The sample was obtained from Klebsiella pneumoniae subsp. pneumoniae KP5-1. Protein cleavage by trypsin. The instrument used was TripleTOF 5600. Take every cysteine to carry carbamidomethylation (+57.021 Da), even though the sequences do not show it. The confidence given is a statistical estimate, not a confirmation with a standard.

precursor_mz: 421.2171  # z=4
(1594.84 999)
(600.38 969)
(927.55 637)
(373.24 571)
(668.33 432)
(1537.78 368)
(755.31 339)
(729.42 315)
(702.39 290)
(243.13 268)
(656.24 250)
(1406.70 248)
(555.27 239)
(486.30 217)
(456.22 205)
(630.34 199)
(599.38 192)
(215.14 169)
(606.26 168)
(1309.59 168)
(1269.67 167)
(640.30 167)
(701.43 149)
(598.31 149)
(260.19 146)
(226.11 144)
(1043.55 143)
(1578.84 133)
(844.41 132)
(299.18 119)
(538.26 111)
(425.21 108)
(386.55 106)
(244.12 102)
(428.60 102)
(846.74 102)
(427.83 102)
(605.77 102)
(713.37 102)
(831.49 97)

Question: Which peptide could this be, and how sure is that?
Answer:
  SGMHQDVPKDDVIIK [0.99]

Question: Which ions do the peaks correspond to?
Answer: 260.19: y2; 702.39: y6; 927.55: y8; 1269.67: y11; 1406.70: y12; 1537.78: y13; 1594.84: y14; 656.24: b6; 755.31: b7; 605.77: b11^2; 1309.59: b12; 555.27: PKDDV internal